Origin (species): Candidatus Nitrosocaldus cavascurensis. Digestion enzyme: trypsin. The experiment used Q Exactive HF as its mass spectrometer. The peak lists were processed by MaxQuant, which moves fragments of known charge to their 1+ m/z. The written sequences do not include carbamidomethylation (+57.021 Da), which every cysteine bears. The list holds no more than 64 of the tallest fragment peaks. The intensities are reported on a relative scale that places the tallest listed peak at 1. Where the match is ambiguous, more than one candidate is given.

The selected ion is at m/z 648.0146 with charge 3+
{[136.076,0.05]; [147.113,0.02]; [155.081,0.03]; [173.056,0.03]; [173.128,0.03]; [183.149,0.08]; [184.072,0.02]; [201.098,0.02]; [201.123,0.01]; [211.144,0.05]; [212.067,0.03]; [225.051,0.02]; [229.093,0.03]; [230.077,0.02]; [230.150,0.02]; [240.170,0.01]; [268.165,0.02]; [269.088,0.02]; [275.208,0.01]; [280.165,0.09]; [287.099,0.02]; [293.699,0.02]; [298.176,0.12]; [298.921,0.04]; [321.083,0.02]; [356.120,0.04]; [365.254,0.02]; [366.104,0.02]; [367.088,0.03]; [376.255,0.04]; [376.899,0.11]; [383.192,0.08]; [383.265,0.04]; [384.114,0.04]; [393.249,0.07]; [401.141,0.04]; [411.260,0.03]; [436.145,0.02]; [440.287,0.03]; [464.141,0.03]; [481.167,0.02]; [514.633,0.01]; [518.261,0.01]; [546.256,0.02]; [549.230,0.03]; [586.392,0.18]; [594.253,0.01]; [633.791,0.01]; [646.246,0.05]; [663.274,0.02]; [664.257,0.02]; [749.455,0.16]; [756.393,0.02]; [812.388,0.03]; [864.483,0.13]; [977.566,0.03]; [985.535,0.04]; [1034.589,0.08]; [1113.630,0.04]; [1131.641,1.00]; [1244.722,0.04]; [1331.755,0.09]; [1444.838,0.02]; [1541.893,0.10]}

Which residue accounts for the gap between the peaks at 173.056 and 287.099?
The distance between the peaks is 114.043, which fits the residue mass of asparagine (N), 114.043.

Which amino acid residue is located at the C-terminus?
The residue is lysine (K).

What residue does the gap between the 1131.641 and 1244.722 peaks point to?
The residue matching the gap of 113.081 is leucine or isoleucine (L/I), residue mass 113.084.

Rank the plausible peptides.
GDNNPISIPGIDYPITKK (0.99)

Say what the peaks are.
y1 +K at 147.11; y2 +K at 275.21; y3 +T at 376.26; y5 +PI at 586.39; y5 2+ at 293.70; y6 +Y at 749.46; y7 +D at 864.48; y8 +I at 977.57; y9 +G at 1034.59; y10 +P at 1131.64; y11 +I at 1244.72; y12 +S at 1331.76; y13 +I at 1444.84; y14 +P at 1541.89; b2 +GD at 173.06; b3 +N at 287.10; b4 +N at 401.14; y10-H2O at 1113.63; b3-H2O at 269.09; b4-NH3 at 384.11; b5-NH3 at 481.17; b6-NH3 at 594.25; int(PG) at 155.08; int(IS-CO) at 173.13; int(PI-CO) at 183.15; int(NN-CO) at 201.10; int(IS) at 201.12; int(PI) at 211.14; int(NN) at 229.09; int(DN) at 230.08; int(TK) at 230.15; int(IPG) at 268.17; int(PIS-H2O) at 280.17; int(PIS) at 298.18; int(PGID) at 383.19; int(PISI) at 411.26; int(PITK) at 440.29; int(PGIDY) at 546.26; imm. Y at 136.08

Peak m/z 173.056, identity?
The ion b2 gives the peak at m/z 173.056; it corresponds to the first 2 residues (GD), charge 1+.

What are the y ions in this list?
y1, y2, y3, y5, y6, y7, y8, y9, y10, y11, y12, y13 and y14.

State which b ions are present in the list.
b2, b3 and b4.

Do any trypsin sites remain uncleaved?
1, C-terminal to K17.